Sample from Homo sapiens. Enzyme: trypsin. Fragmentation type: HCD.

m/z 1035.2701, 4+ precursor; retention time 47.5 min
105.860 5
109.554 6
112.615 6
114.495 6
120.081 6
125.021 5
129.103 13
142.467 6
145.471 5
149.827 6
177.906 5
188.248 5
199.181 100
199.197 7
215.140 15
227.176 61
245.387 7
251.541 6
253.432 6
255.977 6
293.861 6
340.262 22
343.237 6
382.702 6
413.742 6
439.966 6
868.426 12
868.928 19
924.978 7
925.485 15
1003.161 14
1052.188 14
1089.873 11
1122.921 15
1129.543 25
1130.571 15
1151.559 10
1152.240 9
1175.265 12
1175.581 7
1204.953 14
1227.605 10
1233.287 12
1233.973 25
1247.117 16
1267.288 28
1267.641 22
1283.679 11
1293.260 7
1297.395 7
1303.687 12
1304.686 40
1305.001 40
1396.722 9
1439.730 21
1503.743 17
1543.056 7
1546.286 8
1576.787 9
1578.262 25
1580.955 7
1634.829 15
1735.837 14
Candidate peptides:
1. LILTSSASVIFEGVDIKNGTEDLPYAM[Oxidation]KPIDYYTETK, 0.90
Mass error: -5.9 ppm
Matched intensity: 40%
Taxon: Homo sapiens
Precursor neutral mass: 4137.051 Da
Fragment matches:
  199.181 a2
  227.176 b2
  1129.543 y9
  340.262 b3
  868.928 y14++ isotope
  1503.743 y26++
  1247.117 y21++
  925.485 y15++ isotope
  1735.837 y14
  129.103 y1-H2O
  1233.287 y33+++
  868.426 y14++
  1175.265 y31+++
  1151.559 y30+++
  924.978 y15++
  120.081 F immonium